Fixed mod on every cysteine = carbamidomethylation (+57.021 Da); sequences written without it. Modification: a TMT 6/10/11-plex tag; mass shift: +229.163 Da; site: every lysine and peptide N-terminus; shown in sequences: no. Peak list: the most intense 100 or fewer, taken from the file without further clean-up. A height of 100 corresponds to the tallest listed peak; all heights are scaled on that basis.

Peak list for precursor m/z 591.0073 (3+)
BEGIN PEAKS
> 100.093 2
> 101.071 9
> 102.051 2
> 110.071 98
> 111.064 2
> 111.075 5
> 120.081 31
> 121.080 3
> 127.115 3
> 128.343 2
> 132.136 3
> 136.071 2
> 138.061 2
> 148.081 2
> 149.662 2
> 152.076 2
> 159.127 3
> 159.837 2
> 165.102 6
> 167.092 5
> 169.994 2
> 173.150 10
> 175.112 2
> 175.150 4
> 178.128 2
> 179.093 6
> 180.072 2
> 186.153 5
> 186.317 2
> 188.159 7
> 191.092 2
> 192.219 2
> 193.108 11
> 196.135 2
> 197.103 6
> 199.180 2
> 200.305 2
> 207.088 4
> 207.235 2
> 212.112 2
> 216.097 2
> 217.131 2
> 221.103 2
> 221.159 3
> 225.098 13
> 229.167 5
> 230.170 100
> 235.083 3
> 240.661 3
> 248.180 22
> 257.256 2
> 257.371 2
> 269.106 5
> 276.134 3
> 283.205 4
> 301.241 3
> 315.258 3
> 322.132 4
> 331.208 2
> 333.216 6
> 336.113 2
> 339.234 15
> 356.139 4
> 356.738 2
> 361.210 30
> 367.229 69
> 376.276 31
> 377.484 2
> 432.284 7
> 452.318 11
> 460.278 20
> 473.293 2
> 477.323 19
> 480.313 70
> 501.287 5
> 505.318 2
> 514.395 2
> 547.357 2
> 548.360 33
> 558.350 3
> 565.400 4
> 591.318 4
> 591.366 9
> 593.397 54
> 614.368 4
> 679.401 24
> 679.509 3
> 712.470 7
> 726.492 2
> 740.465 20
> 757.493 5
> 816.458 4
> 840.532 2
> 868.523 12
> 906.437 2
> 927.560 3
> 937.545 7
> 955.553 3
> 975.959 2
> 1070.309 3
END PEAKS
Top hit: HLLFQSHMATK
Reliability: 0.99
Lower-ranked matches: none
Modified residues: only the fixed ones
Chemical formula: C75[13C]8H133N19[15N]2O19S
Mass error: -0.9 ppm
Cleavages seen: 10 of 10
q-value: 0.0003
Protein match: Septin-10 (SEPTIN10, Q9P0V9)
Observed mass: 1770.000 Da
Order not shown by the fragments: none
Matched peaks: 101.071: Q immonium | 110.071: H immonium | 111.075: H immonium 13C | 120.081: F immonium | 197.103: int. SH-CO | 207.088: int. SH-H2O | 216.097: int. QS | 225.098: int. SH | 230.170: cleaved tag | 240.661: b2(2+) | 269.106: int. HM | 276.134: int. FQ | 339.234: a1 | 356.139: int. SHM | 367.229: b1 | 376.276: y1 | 452.318: a2 | 477.323: y2 | 480.313: b2 | 548.360: y3 | 565.400: a3 | 593.397: b3 | 679.401: y4 | 712.470: a4 | 740.465: b4 | 816.458: y5 | 840.532: a5 | 868.523: b5 | 927.560: a6 | 937.545: b6-H2O | 955.553: b6

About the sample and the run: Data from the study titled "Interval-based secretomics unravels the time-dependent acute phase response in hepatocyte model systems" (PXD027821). The specimen is from Homo sapiens. Conditions of this sample: material: secretome (cell culture supernatant). The peptides come from proteins digested with trypsin. Instrument for these spectra: Q Exactive.